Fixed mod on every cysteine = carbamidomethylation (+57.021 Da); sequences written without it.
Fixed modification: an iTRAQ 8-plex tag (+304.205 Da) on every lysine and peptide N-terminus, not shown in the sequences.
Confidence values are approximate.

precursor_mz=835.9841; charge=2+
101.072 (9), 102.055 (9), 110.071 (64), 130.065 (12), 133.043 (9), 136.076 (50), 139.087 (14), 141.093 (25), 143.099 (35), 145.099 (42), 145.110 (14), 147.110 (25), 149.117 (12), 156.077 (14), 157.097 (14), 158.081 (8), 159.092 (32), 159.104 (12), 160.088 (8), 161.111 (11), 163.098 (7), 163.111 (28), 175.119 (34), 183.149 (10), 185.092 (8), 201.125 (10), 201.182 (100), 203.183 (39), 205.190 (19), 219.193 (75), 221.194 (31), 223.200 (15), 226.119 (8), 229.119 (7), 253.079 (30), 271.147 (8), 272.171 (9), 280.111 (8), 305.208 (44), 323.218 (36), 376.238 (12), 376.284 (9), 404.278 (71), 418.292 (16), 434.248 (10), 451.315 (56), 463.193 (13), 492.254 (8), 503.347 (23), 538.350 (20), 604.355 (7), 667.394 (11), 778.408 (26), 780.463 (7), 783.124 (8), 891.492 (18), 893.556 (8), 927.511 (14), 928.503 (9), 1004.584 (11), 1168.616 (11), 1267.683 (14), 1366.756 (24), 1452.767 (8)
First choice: VVCDLIESK (confident, 99%)
Elemental formula: C59[13C]14H127N17[15N]2O22S | Calculated mass: 1669.9534 Da | Error: +0.1 ppm | Explained intensity: 22% | Cleavages seen: 7 of 8 | Measured neutral mass: 1669.954 Da
Annotation: y1 451.315; y2 538.350; y3 667.394; y4 780.463; y5 893.556; y7 1168.616; y8 1267.683; b1 404.278; b2 503.347; b4 778.408; b5 891.492; b6 1004.584; a1 376.284; E immonium 102.055; C(cam) immonium 133.043

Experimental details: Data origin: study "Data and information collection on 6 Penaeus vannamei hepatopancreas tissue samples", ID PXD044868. The analysed material came from Penaeus vannamei. Conditions of this sample: material: hepatopancreas; treatment: white spot syndrome virus infection; time: 12 h post infection. For digestion, trypsin was used. Instrument of acquisition: Q Exactive HF.